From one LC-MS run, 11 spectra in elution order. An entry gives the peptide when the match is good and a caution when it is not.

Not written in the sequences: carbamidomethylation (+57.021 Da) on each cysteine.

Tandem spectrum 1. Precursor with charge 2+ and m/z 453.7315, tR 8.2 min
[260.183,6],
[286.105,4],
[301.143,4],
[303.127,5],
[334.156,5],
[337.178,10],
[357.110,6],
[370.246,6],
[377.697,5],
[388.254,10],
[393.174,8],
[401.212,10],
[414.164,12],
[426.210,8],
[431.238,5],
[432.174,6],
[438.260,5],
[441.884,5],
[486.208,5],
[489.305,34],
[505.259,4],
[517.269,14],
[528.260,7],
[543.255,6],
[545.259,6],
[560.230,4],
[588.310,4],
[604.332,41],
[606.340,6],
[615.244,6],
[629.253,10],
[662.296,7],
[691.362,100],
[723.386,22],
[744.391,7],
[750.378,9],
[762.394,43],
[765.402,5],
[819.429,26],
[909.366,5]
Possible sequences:
* SGASDTQIK (very high, 99%)
PTMs: none
Backbone bonds with an ion: 6 of 8
Observed mass: 905.448 Da
Fragment assignments: 303.127 (b4); 337.178 (y6-H2O++); 370.246 (y3-H2O); 388.254 (y3); 401.212 (y8-H2O++); 432.174 (int SDTQ); 489.305 (y4); 604.332 (y5); 629.253 (b7-H2O); 691.362 (y6); 744.391 (y7-H2O); 762.394 (y7); 819.429 (y8)

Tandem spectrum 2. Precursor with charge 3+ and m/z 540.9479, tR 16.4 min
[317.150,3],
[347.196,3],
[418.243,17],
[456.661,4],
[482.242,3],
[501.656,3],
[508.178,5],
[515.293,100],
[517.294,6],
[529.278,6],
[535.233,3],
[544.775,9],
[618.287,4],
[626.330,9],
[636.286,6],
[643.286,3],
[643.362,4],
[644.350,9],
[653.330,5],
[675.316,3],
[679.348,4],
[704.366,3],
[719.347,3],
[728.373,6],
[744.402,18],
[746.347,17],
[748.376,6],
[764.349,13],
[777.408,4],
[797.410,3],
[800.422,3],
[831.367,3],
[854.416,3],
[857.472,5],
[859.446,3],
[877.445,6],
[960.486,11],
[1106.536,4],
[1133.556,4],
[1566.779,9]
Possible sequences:
* EKYQSGALTQPAATR (high, 90%)
PTMs: none
Backbone bonds with an ion: 5 of 14
Observed mass: 1619.822 Da
Fragment assignments: 418.243 (y4); 515.293 (y5); 544.775 (b10-H2O++); 618.287 (b5-H2O); 626.330 (y6-NH3); 643.362 (y6); 675.316 (b6-H2O); 744.402 (y7); 746.347 (b7-H2O); 764.349 (b7); 857.472 (y8); 859.446 (b8-H2O); 877.445 (b8); 960.486 (b9-H2O); 1106.536 (b10)

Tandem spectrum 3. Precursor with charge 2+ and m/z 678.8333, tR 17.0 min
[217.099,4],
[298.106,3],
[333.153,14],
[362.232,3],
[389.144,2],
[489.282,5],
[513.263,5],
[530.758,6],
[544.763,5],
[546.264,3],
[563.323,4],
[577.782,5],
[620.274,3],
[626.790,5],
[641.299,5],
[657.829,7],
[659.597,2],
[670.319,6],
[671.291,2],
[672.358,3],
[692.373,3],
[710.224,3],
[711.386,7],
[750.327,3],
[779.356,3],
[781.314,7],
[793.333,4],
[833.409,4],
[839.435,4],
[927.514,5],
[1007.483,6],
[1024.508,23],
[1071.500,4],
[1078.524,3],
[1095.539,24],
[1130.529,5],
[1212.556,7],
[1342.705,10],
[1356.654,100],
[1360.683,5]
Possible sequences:
* NFAGQEFGSGSKK (high, 90%)
PTMs: none
Backbone bonds with an ion: 4 of 12
Observed mass: 1355.652 Da
Fragment assignments: 333.153 (b3); 563.323 (y6); 670.319 (precursor-NH3++); 692.373 (y7-H2O); 839.435 (y8); 1007.483 (y10-NH3); 1024.508 (y10); 1078.524 (y11-NH3); 1095.539 (y11); 1356.654 (precursor)

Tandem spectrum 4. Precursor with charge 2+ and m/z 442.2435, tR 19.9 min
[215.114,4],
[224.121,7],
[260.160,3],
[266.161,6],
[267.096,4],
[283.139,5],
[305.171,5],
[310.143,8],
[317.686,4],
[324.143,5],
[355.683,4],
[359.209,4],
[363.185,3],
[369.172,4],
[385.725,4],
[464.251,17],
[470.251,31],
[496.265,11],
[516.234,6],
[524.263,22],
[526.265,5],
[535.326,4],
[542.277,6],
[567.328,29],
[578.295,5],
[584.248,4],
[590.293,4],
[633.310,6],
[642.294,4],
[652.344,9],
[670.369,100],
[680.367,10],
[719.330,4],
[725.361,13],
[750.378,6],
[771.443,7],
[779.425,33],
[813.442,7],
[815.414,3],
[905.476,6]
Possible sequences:
* NVSIWHK (low, 60%)
* anything else (low, 40%)
Observed mass: 882.472 Da
Fragment assignments: 266.161 (y2-H2O); 283.139 (b3-H2O); 470.251 (y3); 524.263 (int SIWH); 652.344 (y5-H2O); 670.369 (y5)

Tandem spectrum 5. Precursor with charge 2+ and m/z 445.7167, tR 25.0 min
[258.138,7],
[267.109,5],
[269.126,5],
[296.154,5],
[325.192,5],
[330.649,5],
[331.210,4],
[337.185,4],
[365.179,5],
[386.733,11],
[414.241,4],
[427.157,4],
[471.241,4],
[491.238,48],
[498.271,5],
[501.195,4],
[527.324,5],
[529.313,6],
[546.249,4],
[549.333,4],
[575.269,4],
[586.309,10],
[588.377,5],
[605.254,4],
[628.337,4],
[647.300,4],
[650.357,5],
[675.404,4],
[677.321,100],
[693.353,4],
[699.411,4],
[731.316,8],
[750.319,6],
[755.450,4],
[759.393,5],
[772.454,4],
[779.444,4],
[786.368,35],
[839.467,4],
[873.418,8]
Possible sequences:
* NVWCVGR (high, 85%)
* anything else (very low, 15%)
PTMs: only the fixed ones
Backbone bonds with an ion: 3 of 6
Observed mass: 889.419 Da
Fragment assignments: 330.649 (y5-NH3++); 331.210 (y3); 491.238 (y4); 677.321 (y5)

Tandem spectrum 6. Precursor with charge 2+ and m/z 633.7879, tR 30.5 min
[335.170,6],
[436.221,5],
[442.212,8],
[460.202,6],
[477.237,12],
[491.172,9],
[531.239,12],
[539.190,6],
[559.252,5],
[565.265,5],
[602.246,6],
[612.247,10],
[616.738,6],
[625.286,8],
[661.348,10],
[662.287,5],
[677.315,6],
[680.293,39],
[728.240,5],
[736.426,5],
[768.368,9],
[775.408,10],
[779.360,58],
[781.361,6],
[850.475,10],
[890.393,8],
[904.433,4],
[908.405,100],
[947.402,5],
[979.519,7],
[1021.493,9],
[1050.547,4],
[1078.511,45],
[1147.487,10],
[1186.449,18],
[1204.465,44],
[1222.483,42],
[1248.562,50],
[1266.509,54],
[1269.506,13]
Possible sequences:
* GMGIEVDETMGK (very high, 99%)
PTMs: none
Backbone bonds with an ion: 7 of 11
Observed mass: 1265.561 Da
Fragment assignments: 436.221 (y4); 531.239 (y10-NH3++); 565.265 (y5); 662.287 (y6-H2O); 680.293 (y6); 779.360 (y7); 890.393 (y8-H2O); 908.405 (y8); 1021.493 (y9); 1078.511 (y10)

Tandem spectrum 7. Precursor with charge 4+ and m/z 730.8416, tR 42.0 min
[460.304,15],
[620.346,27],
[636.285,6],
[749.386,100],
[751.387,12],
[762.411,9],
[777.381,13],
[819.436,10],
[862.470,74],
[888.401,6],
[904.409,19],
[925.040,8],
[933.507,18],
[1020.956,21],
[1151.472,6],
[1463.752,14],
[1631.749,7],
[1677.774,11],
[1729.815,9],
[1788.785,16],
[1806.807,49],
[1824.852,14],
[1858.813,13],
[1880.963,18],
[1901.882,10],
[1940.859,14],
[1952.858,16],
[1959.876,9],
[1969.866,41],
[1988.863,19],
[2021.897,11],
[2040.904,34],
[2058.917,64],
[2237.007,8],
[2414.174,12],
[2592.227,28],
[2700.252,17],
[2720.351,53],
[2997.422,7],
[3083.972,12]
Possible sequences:
* EAEGTSHQEAELKGVEEYAIECSILK (high, 90%)
PTMs: only the fixed ones
Backbone bonds with an ion: 8 of 25
Observed mass: 2919.337 Da
Fragment assignments: 460.304 (y4); 620.346 (y5); 749.386 (y6); 862.470 (y7); 904.409 (b17-NH3++); 933.507 (y8); 1020.956 (b19-H2O++); 1151.472 (b11-H2O); 1677.774 (b16-H2O); 1806.807 (b17-H2O); 1824.852 (b17); 1880.963 (y16); 1969.866 (b18-H2O); 2040.904 (b19-H2O); 2058.917 (b19); 2720.351 (y24)

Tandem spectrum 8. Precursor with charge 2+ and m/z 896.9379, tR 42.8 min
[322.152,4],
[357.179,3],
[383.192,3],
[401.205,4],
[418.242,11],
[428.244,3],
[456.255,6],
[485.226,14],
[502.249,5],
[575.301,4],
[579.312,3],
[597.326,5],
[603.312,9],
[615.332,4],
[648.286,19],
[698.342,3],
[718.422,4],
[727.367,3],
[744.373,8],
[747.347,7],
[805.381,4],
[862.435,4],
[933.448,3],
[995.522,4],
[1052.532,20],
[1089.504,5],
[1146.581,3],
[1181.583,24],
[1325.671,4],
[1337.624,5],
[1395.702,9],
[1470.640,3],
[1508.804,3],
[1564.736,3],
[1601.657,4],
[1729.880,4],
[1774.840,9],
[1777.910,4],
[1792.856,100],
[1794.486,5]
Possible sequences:
* IAGDVFTNDIVYYM[Oxidation]R (very high, 99%)
PTMs: oxidation on M14
Backbone bonds with an ion: 9 of 14
Observed mass: 1791.861 Da
Fragment assignments: 322.152 (y2); 357.179 (b4); 485.226 (y3); 603.312 (b6); 648.286 (y4); 747.347 (y5); 933.448 (b9); 1089.504 (y8); 1337.624 (y10); 1792.856 (precursor)

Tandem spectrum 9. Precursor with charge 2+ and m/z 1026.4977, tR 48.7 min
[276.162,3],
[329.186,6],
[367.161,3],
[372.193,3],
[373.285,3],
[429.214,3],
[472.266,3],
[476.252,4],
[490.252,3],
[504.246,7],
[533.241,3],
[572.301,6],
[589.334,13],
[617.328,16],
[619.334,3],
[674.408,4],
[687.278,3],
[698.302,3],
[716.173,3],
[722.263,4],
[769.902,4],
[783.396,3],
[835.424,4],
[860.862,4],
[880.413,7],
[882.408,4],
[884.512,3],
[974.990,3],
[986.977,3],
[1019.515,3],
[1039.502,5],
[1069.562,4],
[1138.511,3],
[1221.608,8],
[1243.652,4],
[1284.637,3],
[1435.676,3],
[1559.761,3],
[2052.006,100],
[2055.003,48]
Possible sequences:
* LGGEFIPSLEEGDFAVDTR (high, 90%)
PTMs: none
Backbone bonds with an ion: 5 of 18
Observed mass: 2050.981 Da
Fragment assignments: 276.162 (y2); 476.252 (a5); 504.246 (b5); 589.334 (a6); 617.328 (b6); 783.396 (b8-H2O); 880.413 (y8); 1138.511 (y10); 1435.676 (y13)

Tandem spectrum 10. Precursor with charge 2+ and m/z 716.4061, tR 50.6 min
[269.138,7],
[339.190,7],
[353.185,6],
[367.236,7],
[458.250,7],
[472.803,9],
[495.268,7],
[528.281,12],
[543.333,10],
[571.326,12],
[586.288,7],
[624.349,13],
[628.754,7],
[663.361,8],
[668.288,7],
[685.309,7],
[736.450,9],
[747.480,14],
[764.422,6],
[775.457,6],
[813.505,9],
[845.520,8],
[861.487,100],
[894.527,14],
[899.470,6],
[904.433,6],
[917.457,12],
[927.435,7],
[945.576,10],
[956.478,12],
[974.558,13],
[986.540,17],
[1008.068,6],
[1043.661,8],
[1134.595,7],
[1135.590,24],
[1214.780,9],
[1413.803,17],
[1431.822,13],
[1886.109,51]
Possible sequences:
* ALLCLPTQFIAGK (high, 90%)
PTMs: only the fixed ones
Backbone bonds with an ion: 5 of 12
Observed mass: 1430.798 Da
Fragment assignments: 458.250 (b4); 543.333 (a5); 571.326 (b5); 624.349 (y11++); 764.422 (y7); 861.487 (y8); 974.558 (y9); 1134.595 (y10)

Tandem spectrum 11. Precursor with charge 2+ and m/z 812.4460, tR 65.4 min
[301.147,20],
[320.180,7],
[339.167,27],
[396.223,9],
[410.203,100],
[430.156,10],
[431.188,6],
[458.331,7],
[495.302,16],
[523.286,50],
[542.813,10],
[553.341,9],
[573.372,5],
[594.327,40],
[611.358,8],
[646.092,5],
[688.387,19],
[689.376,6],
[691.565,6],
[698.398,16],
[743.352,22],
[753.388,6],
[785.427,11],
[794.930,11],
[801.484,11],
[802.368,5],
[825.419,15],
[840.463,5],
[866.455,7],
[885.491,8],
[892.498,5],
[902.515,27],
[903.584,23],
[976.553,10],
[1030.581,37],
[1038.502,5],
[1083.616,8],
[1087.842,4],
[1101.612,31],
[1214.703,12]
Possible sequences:
* [Gln->pyro-Glu]-QVQALAQTIDDVVLK (very high, 99%)
PTMs: cyclisation to pyroglutamate on the N-terminus
Backbone bonds with an ion: 9 of 14
Observed mass: 1622.877 Da
Fragment assignments: 339.167 (b3); 410.203 (b4); 458.331 (y4); 523.286 (b5); 573.372 (y5); 594.327 (b6); 688.387 (y6); 698.398 (y13-H2O++); 801.484 (y7); 885.491 (y8-NH3); 902.515 (y8); 1030.581 (y9); 1083.616 (y10-H2O); 1101.612 (y10); 1214.703 (y11)

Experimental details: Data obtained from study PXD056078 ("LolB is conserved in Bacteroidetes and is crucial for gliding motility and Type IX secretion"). Sample species: Flavobacterium johnsoniae. enzyme=trypsin. Data acquired on timsTOF Pro.